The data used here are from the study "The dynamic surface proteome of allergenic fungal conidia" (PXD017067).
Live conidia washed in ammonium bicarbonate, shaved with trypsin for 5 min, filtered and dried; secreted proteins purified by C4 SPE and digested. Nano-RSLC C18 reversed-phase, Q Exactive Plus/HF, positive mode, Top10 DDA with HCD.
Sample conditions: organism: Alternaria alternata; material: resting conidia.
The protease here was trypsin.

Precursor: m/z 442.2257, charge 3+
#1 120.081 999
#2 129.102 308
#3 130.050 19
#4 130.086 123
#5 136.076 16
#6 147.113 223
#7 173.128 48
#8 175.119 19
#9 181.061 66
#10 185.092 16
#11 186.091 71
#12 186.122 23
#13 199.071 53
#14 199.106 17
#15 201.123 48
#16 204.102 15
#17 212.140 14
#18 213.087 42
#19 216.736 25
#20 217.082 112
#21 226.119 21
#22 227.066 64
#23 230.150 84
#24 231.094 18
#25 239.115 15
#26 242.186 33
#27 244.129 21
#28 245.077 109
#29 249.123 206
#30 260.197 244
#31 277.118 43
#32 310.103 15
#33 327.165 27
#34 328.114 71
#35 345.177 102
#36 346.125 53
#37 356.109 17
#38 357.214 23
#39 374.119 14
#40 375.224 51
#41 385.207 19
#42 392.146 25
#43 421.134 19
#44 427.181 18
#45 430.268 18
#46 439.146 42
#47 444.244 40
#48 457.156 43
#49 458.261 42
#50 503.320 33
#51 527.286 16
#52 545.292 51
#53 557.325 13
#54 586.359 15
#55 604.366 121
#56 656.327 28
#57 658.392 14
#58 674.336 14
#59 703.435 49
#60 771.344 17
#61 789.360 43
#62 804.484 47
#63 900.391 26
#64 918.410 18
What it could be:
1. FEDETVTKDIK: 99%
Mods: none
Chemical formula: C58H93N13O22
Precursor error: -0.4 ppm
Intensity explained: 80%
Cleavages seen: 9 of 10
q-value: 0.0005
Observed mass: 1323.655 Da
Residues whose order the peaks leave open: F1-E2
Matched peaks:
- 120.08: immonium F
- 129.10: y1-18
- 130.09: y1-17
- 147.11: y1
- 173.13: internal TV-28
- 201.12: internal TV
- 212.14: internal TK-18
- 217.08: internal ED-28
- 227.07: internal ED-18
- 230.15: internal TK
- 242.19: y2-18
- 244.13: internal KD
- 245.08: internal ED
- 249.12: a2
- 260.20: y2
- 277.12: b2
- 327.17: internal TKD-18
- 328.11: internal DET-18
- 345.18: internal TKD
- 346.13: internal DET
- 356.11: internal EDE-18
- 357.21: y3-18
- 374.12: internal EDE
- 375.22: y3
- 392.15: b3
- 430.27: internal TVTK
- 444.24: internal VTKD
- 458.26: y8-18^2
- 503.32: y4
- 586.36: y5-18
- 604.37: y5
- 703.44: y6
- 804.48: y7